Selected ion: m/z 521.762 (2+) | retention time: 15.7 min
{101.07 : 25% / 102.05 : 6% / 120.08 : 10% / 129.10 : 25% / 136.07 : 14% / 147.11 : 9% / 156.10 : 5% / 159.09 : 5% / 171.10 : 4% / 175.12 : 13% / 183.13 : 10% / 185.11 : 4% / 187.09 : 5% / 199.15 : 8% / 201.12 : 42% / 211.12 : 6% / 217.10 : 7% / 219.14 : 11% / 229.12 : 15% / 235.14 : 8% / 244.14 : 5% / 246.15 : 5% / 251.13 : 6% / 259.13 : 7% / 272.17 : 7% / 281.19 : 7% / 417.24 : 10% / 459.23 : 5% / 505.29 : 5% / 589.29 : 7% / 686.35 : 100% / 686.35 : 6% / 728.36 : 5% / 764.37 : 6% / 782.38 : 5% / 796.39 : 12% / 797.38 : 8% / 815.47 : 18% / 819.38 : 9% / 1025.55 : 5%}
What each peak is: {"175.12": "y1", "417.24": "y3", "589.29": "y5", "686.35": "y6", "229.12": "b2", "796.39": "y7-H2O", "797.38": "y7-NH3", "201.12": "a2", "101.07": "Imm-Q", "102.05": "Imm-E"}
Top candidate: DLQPGDLER
How sure: 99%
Share of listed intensity explained: 51%

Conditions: The digest was prepared with trypsin.